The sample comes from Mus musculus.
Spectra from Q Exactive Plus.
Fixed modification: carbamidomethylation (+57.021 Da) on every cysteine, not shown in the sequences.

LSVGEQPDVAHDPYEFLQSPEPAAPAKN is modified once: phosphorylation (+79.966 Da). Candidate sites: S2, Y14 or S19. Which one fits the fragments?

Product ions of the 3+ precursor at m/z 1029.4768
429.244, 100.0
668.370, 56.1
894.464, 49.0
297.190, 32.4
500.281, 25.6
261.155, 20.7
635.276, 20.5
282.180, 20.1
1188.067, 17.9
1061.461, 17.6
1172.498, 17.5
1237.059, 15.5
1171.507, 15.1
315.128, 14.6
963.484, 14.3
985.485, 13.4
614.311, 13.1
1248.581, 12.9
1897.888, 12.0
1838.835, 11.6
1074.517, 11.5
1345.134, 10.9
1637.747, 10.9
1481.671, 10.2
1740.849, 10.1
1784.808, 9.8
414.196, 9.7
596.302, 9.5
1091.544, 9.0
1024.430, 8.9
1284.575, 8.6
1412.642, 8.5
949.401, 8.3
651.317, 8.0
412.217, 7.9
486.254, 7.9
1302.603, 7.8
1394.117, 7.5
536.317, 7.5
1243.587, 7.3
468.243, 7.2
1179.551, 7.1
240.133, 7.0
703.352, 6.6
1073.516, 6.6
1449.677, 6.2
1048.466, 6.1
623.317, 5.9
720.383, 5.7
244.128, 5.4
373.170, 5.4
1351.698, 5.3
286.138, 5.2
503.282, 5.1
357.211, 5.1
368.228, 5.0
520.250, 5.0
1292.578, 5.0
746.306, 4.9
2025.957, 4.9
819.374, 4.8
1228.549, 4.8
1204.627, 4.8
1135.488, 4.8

The position is S19, as in LSVGEQPDVAHDPYEFLQS[Phospho]PEPAAPAKN. Checked against y10 at 1061.461, b15 at 1637.747 and b17 at 1897.888: S19 fits, no fit for Y14. Ion evidence (b6 at 614.311, y10 at 1061.461 and y22²⁺ at 1237.059) fits S19, not S2.

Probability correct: 99%
Annotated peaks: internal-PAA at 240.133; y2-NH3 at 244.128; y2 at 261.155; b3-H2O at 282.180; internal-VGE at 286.138; internal-PAK at 297.190; internal-GEQ at 315.128; b4 at 357.211; internal-APAK at 368.228; internal-SVGE at 373.170; y4-NH3 at 412.217; internal-VGEQ at 414.196; y4 at 429.244; b5-H2O at 468.243; b5 at 486.254; y5 at 500.281; internal-PDVAH at 520.250; internal-PAAPAK at 536.317; b6-H2O at 596.302; b6 at 614.311; internal-PDVAHD at 635.276; y7 at 668.370; b15²⁺ at 819.374; y9 at 894.464; y10-H3PO4 at 963.484; y10 at 1061.461; y11-H3PO4 at 1091.544; y11-H2O at 1171.507; y11-NH3 at 1172.498; y22-H3PO4²⁺ at 1188.067; y12-H3PO4 at 1204.627; y22-NH3²⁺ at 1228.549; y22²⁺ at 1237.059; b12 at 1248.581; y23-NH3²⁺ at 1292.578; y12 at 1302.603; y25-H3PO4²⁺ at 1345.134; y13-H3PO4 at 1351.698; y25²⁺ at 1394.117; y13 at 1449.677; b15 at 1637.747; y16-H3PO4 at 1740.849; b16 at 1784.808; y16 at 1838.835; b17 at 1897.888; b18 at 2025.957